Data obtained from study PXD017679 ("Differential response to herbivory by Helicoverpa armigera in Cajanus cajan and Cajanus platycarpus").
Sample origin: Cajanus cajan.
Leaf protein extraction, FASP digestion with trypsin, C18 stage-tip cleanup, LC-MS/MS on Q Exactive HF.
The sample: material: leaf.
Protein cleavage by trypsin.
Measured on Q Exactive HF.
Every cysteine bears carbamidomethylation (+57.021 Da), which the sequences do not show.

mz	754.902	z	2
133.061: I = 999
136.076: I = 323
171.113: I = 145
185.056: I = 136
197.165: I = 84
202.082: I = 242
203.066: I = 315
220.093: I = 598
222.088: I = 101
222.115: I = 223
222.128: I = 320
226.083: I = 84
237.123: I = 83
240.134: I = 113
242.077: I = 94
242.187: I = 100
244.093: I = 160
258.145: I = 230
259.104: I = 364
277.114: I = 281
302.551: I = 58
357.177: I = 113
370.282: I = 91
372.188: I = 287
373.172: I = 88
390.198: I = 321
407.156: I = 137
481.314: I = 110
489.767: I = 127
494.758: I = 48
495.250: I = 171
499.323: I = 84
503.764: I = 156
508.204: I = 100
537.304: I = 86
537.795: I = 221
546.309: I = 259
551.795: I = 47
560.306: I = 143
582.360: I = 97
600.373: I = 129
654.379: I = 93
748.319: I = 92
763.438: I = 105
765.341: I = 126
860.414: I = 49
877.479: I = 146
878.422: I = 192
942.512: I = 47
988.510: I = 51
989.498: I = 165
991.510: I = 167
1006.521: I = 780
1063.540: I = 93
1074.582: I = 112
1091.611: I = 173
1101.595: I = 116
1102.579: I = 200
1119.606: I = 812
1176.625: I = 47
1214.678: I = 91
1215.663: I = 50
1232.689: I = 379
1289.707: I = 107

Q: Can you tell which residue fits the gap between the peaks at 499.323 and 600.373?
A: Gap 101.050: threonine (T), residue mass 101.048.

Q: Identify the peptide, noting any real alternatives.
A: KIKETYNEILGSN
ID confidence: confident, 99%

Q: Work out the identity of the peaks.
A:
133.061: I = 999 [y1]
136.076: I = 323 [Imm-Y]
171.113: I = 145 [int(LG)]
185.056: I = 136 [n/a]
197.165: I = 84 [n/a]
202.082: I = 242 [y2-H2O]
203.066: I = 315 [y2-NH3]
220.093: I = 598 [y2]
222.088: I = 101 [n/a]
222.115: I = 223 [n/a]
222.128: I = 320 [n/a]
226.083: I = 84 [int(NE-H2O)]
237.123: I = 83 [n/a]
240.134: I = 113 [int(KE-H2O)]
242.077: I = 94 [n/a]
242.187: I = 100 [b2]
244.093: I = 160 [int(NE)]
258.145: I = 230 [int(KE)]
259.104: I = 364 [y3-H2O]
277.114: I = 281 [y3]
302.551: I = 58 [n/a]
357.177: I = 113 [int(NEI)]
370.282: I = 91 [b3]
372.188: I = 287 [y4-H2O]
373.172: I = 88 [y4-NH3]
390.198: I = 321 [y4]
407.156: I = 137 [int(YNE)]
481.314: I = 110 [b4-H2O]
489.767: I = 127 [n/a]
494.758: I = 48 [b8-H2O++]
495.250: I = 171 [b8-NH3++]
499.323: I = 84 [b4]
503.764: I = 156 [b8++]
508.204: I = 100 [int(ETYN)]
537.304: I = 86 [n/a]
537.795: I = 221 [n/a]
546.309: I = 259 [n/a]
551.795: I = 47 [b9-NH3++]
560.306: I = 143 [b9++]
582.360: I = 97 [b5-H2O]
600.373: I = 129 [b5]
654.379: I = 93 [n/a]
748.319: I = 92 [n/a]
763.438: I = 105 [b6]
765.341: I = 126 [n/a]
860.414: I = 49 [n/a]
877.479: I = 146 [b7]
878.422: I = 192 [n/a]
942.512: I = 47 [n/a]
988.510: I = 51 [b8-H2O]
989.498: I = 165 [b8-NH3]
991.510: I = 167 [n/a]
1006.521: I = 780 [b8]
1063.540: I = 93 [n/a]
1074.582: I = 112 [n/a]
1091.611: I = 173 [a9]
1101.595: I = 116 [b9-H2O]
1102.579: I = 200 [b9-NH3]
1119.606: I = 812 [b9]
1176.625: I = 47 [n/a]
1214.678: I = 91 [b10-H2O]
1215.663: I = 50 [b10-NH3]
1232.689: I = 379 [b10]
1289.707: I = 107 [b11]

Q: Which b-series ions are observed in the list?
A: b2, b3, b4, b5, b6, b7, b8, b9, b10 and b11.

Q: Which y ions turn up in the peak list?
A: y1, y2, y3 and y4.

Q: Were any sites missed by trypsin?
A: 2 left uncut: after K1 and K3.